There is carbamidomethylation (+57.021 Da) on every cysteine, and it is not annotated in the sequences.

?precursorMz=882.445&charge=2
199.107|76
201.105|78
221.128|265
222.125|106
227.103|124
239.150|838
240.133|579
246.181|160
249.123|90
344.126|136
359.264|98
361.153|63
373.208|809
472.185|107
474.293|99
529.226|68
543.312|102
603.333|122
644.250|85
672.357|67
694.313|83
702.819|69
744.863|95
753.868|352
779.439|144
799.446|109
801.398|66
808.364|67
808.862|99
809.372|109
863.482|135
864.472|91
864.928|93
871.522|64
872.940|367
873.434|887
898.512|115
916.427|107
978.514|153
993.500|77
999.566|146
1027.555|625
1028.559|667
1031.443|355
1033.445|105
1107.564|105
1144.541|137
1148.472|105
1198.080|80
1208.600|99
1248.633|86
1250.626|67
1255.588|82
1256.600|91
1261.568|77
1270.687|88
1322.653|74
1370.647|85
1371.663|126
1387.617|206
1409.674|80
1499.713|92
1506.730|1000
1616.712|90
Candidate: QKPSNTEDFIEDIVK isolated at M+1
ID confidence: highly likely, 85%
Next best: none of these, less likely, 15%
Modifications: none | Bonds covered: 11 of 14 | Protein match: ATP-dependent DNA helicase Q1 (RECQL, P46063) | Species: Homo sapiens | Residues whose order the peaks leave open: Q1-K2, F9-I10, V14-K15
Ions assigned: y2 = 246.181 | y3 = 359.264 | y4 = 474.293 | y5 = 603.333 | y7 = 863.482 | y8 = 978.514 | y9 = 1107.564 | y10 = 1208.600 | y11 = 1322.653 | y12 = 1409.674 | y13 = 1506.730 | y13++ = 753.868 | b12++ = 702.819 | y13-H2O++ = 744.863 | b2-H2O = 239.150 | b2-NH3 = 240.133 | b12-NH3 = 1387.617 | b12-NH3++ = 694.313 | b13-H2O = 1499.713 | prec-H2O++ = 872.940 | prec-NH3++ = 873.434 | PSNTE internal = 529.226 | PSNTED internal = 644.250

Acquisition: organism=Homo sapiens. Sample conditions: material: cell lysate tryptic digest; method: 1D RP UHPLC-MS/MS, 240 min gradient. Digestion: trypsin. MS2 fragmentation method: HCD.